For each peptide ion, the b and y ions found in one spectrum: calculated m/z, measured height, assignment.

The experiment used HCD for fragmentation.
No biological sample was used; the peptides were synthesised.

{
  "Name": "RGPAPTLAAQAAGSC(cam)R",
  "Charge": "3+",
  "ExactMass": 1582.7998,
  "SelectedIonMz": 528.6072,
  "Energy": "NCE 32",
  "masses": [175.119, 240.140, 275.624, 290.664, 311.142, 335.150, 347.206, 375.172, 382.220, 382.724, 418.243, 422.182, 479.203, 482.272, 517.791, 550.240, 553.309, 580.320, 621.277, 693.404, 749.336, 764.441, 820.373, 835.478, 891.410, 963.537, 1034.574],
  "heights": [0.07, 0.02, 0.04, 0.03, 0.02, 0.05, 0.25, 0.01, 0.11, 0.67, 0.32, 0.10, 0.77, 0.08, 0.18, 1.00, 0.01, 0.39, 0.92, 0.61, 0.41, 0.62, 0.21, 0.33, 0.09, 0.09, 0.02],
  "assignment": ["y1+", "b5++", "y5++", "b6++", "y6++", "y2+", "b7++", "y7++", "b4+", "b8++", "b9++", "y3+", "y4+", "b10++", "b11++", "y5+", "b12++", "b6+", "y6+", "b7+", "y7+", "b8+", "y8+", "b9+", "y9+", "b10+", "b11+"]
}

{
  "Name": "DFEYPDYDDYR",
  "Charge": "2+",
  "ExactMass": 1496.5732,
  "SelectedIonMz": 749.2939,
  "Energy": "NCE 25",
  "masses": [263.103, 338.182, 392.145, 453.209, 472.193, 553.725, 555.209, 568.236, 731.299, 846.326, 943.379, 1106.443, 1235.485],
  "heights": [0.39, 0.12, 0.62, 0.02, 0.17, 0.12, 0.06, 0.03, 0.08, 0.05, 1.00, 0.19, 0.06],
  "assignment": ["b2+", "y2+", "b3+", "y3+", "y7++", "y8++", "b4+", "y4+", "y5+", "y6+", "y7+", "y8+", "y9+"]
}

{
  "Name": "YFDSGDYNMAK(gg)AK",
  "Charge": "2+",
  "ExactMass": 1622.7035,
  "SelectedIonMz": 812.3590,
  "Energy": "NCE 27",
  "masses": [147.113, 218.150, 311.139, 426.166, 460.288, 513.198, 531.325, 556.264, 599.780, 657.293, 662.365, 685.246, 730.827, 776.408, 848.310, 939.472, 1054.499, 1093.393, 1111.520, 1198.552, 1313.579, 1460.647],
  "heights": [0.09, 0.21, 0.35, 0.34, 0.24, 0.08, 0.30, 0.04, 0.08, 0.18, 0.21, 0.08, 0.14, 0.32, 0.03, 0.37, 0.25, 0.03, 0.48, 0.55, 1.00, 0.08],
  "assignment": ["y1+", "y2+", "b2+", "b3+", "y3+", "b4+", "y4+", "y9++", "y10++", "y11++", "y5+", "b6+", "y12++", "y6+", "b7+", "y7+", "y8+", "b9+", "y9+", "y10+", "y11+", "y12+"]
}

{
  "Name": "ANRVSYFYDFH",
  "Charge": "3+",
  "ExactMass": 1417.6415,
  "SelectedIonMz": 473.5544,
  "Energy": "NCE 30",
  "masses": [156.077, 264.648, 291.121, 303.145, 342.188, 364.656, 418.172, 441.257, 528.289, 581.235, 617.288, 674.309, 691.352, 728.304, 838.421, 891.367],
  "heights": [1.00, 0.08, 0.06, 0.75, 0.18, 0.08, 0.49, 0.10, 0.61, 0.94, 0.05, 0.10, 0.93, 0.40, 0.21, 0.05],
  "assignment": ["y1+", "b5++", "y4++", "y2+", "b3+", "y5++", "y3+", "b4+", "b5+", "y4+", "y9++", "y10++", "b6+", "y5+", "b7+", "y6+"]
}